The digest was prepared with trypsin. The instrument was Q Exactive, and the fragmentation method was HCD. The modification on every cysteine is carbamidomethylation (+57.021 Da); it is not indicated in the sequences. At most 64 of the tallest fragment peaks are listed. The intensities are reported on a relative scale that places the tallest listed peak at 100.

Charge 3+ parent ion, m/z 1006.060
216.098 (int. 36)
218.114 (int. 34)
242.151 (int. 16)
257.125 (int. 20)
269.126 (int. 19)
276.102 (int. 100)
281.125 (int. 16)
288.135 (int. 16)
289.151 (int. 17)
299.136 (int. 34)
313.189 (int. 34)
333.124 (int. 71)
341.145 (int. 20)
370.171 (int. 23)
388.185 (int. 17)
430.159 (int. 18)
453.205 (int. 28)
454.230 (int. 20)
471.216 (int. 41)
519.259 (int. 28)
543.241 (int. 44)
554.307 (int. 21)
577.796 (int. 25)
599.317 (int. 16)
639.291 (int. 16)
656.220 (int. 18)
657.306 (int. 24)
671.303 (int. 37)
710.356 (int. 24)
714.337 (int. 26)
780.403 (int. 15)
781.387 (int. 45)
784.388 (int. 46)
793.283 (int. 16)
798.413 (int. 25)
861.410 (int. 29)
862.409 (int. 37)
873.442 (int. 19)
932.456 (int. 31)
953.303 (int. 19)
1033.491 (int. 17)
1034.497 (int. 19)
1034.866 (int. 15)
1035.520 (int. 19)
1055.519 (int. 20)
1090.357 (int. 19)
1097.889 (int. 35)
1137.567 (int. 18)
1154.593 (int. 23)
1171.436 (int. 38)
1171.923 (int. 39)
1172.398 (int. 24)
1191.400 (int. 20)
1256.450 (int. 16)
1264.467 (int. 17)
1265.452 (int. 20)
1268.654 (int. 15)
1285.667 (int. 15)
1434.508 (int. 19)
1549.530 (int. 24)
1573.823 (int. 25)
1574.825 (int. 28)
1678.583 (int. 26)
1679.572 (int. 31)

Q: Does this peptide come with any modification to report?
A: Modifications to report: none.

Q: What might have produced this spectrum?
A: ATNTTWFGACEVEDNETHCHCYGPC (prob. 90%)

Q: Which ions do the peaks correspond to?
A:
276.10 y2
333.12 y3
656.22 y5
793.28 y6
953.30 y7
1090.36 y8
1191.40 y9
1434.51 y11
1549.53 y12
1678.58 y13
1097.89 y18++
1171.44 y19++
1264.47 y20++
388.19 b4
269.13 b3-H2O
370.17 b4-H2O
471.22 b5-H2O
657.31 b6-H2O
1679.57 y13 13C